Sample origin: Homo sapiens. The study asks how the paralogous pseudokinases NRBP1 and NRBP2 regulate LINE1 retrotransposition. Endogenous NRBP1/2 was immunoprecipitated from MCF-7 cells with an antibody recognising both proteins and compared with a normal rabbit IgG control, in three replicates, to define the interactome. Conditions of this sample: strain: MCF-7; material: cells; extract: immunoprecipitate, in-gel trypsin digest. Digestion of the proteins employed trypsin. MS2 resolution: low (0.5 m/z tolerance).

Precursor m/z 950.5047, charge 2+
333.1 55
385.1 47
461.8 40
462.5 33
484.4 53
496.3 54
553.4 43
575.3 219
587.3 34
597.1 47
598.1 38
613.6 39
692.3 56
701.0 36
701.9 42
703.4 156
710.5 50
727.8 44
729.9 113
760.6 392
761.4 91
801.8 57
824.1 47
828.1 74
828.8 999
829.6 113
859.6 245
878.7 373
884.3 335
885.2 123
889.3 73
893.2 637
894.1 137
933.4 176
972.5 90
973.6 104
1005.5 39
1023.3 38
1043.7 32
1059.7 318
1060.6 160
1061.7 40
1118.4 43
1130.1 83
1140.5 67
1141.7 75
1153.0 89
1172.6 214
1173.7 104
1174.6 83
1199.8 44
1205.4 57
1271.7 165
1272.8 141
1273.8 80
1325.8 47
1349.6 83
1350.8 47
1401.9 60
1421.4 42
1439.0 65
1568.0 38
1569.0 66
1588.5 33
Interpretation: DEPTGEVLSLVGKLEGTR
Estimated confidence: 0.99
Lower-ranked matches: -
Mods: none | Chemical formula: C81H138N22O30 | Theoretical neutral mass: 1898.9949 Da | Mass error: -0.0 ppm | Explained intensity: 58% | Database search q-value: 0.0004 | Source protein: U5 small nuclear ribonucleoprotein 200 kDa helicase (SNRNP200, O75643) | Protein's organism: Homo sapiens | Order taken from the database: P3-G5, L14-E15, G16-R18
Ion assignments:
333.1 55 y3
385.1 47 ?
461.8 40 ?
462.5 33 ?
484.4 53 ?
496.3 54 ?
553.4 43 ?
575.3 219 y5
587.3 34 ?
597.1 47 ?
598.1 38 ?
613.6 39 ?
692.3 56 ?
701.0 36 y13++
701.9 42 ?
703.4 156 y6
710.5 50 ?
727.8 44 ?
729.9 113 ?
760.6 392 y7
761.4 91 ?
801.8 57 ?
824.1 47 ?
828.1 74 ?
828.8 999 y16++
829.6 113 ?
859.6 245 y8
878.7 373 ?
884.3 335 y17-H2O++
885.2 123 ?
889.3 73 ?
893.2 637 y17++
894.1 137 ?
933.4 176 ?
972.5 90 y9
973.6 104 ?
1005.5 39 ?
1023.3 38 ?
1043.7 32 ?
1059.7 318 y10
1060.6 160 y10 M+1
1061.7 40 ?
1118.4 43 ?
1130.1 83 ?
1140.5 67 b11
1141.7 75 ?
1153.0 89 ?
1172.6 214 y11
1173.7 104 y11 M+1
1174.6 83 ?
1199.8 44 ?
1205.4 57 ?
1271.7 165 y12
1272.8 141 y12 M+1
1273.8 80 ?
1325.8 47 b13
1349.6 83 ?
1350.8 47 ?
1401.9 60 ?
1421.4 42 ?
1439.0 65 ?
1568.0 38 b15
1569.0 66 ?
1588.5 33 ?